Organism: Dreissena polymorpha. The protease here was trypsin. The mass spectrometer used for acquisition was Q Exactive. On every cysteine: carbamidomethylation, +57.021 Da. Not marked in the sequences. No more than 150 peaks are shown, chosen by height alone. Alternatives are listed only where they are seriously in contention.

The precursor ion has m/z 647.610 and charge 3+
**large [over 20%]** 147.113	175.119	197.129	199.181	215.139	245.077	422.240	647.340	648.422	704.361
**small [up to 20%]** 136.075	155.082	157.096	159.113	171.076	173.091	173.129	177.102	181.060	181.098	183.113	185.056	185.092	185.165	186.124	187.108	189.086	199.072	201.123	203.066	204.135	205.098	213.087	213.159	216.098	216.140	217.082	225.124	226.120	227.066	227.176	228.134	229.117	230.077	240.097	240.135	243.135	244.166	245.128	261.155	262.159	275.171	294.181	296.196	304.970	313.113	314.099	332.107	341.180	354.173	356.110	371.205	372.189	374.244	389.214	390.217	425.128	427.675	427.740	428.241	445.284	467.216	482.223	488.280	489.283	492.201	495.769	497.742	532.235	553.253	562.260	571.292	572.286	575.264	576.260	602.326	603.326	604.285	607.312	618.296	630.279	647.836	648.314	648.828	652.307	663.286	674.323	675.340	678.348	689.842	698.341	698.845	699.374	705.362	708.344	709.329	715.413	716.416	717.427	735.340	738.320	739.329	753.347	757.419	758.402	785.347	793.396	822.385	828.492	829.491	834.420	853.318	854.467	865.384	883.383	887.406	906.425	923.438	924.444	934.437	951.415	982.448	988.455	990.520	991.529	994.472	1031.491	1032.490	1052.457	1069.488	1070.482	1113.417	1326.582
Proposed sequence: ELEDESDEATNHNYFK [99%]
Mods: none
Molecular formula: C82H117N21O34
Backbone bonds with an ion: 10 of 15
Protein match: Uncharacterized protein (DPMN_117991, A0A9D4GG25)
Position in protein: 236-251
Protein's organism: Dreissena polymorpha
Fragment assignments: immonium Y (136.075), y1 (147.113), a2 (215.139), b2-H2O (225.124), b2 (243.135), y2 (294.181), internal DES-H2O (314.099), internal DES (332.107), y8++ (497.742), y9-H2O++ (553.253), y9++ (562.260), y4 (571.292), y11++ (663.286), y5 (708.344), y6 (822.385), y7 (923.438), y7 13C (924.444), y8 (994.472)
Another precursor seems to contribute: M(+15.99)SM(+15.99)KEVDEQLLNVQNK, charge 3, m/z 646.65; its peaks: y2 (261.155), y3 (389.214), y4 (488.280), y5 (602.326), y6 (715.413), b6 (738.320), y7 (828.492)